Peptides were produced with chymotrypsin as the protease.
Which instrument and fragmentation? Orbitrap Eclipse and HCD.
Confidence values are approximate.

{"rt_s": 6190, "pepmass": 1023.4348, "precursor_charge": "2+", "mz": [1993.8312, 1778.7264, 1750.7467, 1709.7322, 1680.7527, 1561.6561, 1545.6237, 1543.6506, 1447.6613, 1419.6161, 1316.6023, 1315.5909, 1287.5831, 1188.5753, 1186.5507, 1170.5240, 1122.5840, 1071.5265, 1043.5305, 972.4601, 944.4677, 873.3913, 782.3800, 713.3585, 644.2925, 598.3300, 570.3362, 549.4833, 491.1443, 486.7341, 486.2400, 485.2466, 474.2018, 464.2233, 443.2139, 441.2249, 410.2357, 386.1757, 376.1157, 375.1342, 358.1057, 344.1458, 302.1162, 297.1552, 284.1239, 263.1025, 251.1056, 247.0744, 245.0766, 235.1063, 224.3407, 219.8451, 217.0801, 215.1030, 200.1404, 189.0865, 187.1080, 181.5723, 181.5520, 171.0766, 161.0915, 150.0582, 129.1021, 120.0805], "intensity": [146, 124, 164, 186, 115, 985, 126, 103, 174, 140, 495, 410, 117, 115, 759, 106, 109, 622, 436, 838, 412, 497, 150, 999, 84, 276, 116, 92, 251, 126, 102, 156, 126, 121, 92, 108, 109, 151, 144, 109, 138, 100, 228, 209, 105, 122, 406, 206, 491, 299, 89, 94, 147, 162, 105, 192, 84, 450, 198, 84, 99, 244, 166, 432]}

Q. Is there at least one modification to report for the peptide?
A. Yes, it is modified: carbamidomethylation on C7.

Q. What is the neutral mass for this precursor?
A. Neutral mass: 2044.855 Da; formula: (m/z − 1.00728) × 2.

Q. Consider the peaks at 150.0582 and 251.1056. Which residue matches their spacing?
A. The step is 101.0474; threonine (T) has residue mass 101.0477 and matches it.

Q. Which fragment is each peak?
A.
120.0805,imm(F)
150.0582,y1
161.0915,int(ST-28)
171.0766,int(ST-18)
187.1080,int(DV-28)
189.0865,int(ST)
215.1030,int(DV)
217.0801,int(DE-28)
235.1063,int(FS)
245.0766,int(DE)
247.0744,int(MD)
251.1056,y2
263.1025,int(DF)
344.1458,int(VDE)
358.1057,int(DEM-18)
375.1342,int(DC(cam)V)
376.1157,int(DEM)
386.1757,b3
443.2139,int(DVLD)
474.2018,int(DC(cam)VV)
485.2466,b4
486.7341,b8(2+)
491.1443,int(DEMD)
570.3362,a5
598.3300,b5
713.3585,b6
873.3913,b7
972.4601,b8
1043.5305,a9
1071.5265,b9
1186.5507,b10
1315.5909,b11
1316.6023,b11+i
1543.6506,b13-18
1561.6561,b13
1778.7264,b15-17

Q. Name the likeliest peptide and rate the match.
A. NRDVLDC(cam)VVDEMDFSTM, 99%

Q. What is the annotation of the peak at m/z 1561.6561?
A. That peak, m/z 1561.6561, is b13: the first 13 residues (NRDVLDCVVDEMD), charge 1+.

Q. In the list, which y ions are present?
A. y1 and y2.